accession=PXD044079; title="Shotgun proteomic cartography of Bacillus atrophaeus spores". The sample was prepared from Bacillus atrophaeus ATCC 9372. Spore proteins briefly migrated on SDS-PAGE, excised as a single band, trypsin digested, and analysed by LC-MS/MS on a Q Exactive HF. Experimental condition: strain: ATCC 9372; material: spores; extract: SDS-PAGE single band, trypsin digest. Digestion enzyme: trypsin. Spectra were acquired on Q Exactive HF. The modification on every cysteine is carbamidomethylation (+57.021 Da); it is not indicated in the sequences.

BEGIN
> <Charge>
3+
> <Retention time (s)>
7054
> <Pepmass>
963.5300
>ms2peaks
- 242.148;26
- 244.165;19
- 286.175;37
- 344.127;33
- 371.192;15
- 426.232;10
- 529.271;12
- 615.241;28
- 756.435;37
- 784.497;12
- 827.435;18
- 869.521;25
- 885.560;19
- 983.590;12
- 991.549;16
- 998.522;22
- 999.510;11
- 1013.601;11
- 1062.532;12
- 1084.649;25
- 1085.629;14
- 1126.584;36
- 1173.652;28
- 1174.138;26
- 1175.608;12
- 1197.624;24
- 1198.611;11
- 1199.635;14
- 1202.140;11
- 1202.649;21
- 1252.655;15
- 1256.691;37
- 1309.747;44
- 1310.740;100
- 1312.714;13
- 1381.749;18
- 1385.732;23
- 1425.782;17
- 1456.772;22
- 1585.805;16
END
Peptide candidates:
1. TALVTGPGTGIGQGIAIALAGAGADIIGTSHK, probability 90%
Modifications: none; Molecular formula: C126H214N36O41; Monoisotopic mass: 2887.5767 Da; Precursor error: -3.0 ppm; Intensity explained: 31%; Protein: 2-deoxy-D-gluconate 3-dehydrogenase (BATR1942_08925, A0ABM5LXP2); Protein's organism: Bacillus atrophaeus
Marked peaks:
242.148: internal-GIA
286.175: b3
426.232: internal-PGTGI
529.271: y5
998.522: y10
1126.584: y12
1173.652: y26++
1197.624: y13
1202.140: y27++
1202.649: y27++ M+1
1252.655: y28++
1381.749: y15
1385.732: y31-NH3++